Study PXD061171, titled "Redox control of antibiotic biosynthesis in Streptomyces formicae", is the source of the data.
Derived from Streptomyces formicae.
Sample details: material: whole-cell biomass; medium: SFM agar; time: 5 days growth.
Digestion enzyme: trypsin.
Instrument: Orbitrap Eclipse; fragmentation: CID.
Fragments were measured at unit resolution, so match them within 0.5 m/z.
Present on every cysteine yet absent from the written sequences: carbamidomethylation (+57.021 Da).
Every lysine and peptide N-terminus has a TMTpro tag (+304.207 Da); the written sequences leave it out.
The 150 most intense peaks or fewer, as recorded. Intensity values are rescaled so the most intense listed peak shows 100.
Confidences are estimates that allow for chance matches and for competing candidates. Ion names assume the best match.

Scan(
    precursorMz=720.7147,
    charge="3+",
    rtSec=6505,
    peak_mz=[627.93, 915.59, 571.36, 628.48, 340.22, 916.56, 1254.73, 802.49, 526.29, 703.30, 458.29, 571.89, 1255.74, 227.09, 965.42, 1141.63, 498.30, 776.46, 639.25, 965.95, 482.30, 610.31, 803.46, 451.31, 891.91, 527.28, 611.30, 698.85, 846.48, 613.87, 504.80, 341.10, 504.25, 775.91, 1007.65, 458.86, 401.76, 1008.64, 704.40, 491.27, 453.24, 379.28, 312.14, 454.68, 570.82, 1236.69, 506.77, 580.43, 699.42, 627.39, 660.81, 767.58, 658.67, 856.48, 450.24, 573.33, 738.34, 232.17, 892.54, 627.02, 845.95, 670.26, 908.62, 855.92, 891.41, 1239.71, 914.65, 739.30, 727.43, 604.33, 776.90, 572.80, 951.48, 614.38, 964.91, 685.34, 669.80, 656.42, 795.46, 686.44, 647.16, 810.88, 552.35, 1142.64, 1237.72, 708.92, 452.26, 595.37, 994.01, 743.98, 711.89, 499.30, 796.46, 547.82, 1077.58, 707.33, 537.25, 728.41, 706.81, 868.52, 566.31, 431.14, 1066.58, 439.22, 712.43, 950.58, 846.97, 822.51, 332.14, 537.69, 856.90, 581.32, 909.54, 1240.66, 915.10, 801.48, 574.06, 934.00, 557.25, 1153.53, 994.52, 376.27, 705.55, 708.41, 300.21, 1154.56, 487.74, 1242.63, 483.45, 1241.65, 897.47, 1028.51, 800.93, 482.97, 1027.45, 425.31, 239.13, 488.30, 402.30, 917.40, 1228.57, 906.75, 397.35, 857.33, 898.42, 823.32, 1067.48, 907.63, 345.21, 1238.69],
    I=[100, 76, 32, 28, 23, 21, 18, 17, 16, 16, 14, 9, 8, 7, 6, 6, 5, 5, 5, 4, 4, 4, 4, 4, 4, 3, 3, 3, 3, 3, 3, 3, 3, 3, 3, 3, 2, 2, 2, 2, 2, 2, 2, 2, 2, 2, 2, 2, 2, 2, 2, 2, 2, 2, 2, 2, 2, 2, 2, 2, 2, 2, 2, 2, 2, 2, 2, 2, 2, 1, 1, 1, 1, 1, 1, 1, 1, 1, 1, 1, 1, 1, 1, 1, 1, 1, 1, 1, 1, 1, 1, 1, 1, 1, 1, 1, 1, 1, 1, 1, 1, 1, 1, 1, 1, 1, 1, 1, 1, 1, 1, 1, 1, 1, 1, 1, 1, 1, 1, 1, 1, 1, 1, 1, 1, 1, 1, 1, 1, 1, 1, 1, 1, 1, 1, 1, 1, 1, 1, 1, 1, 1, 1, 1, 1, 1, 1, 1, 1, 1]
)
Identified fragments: y3 +FGR = 379.28 | y5 +CA = 610.31 | b6 = 1007.65 | b11(2+) = 775.91
Possible peptides:
1) YDVLLVSDEVICAFGR, good, 90%
Modifications: only the fixed ones
Calculated mass: 2159.1257 Da
Share of listed intensity explained: 2%
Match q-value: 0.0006
Order not fixed by the main ion series: Y1-V6, S7-I11, C12-A13, F14-R16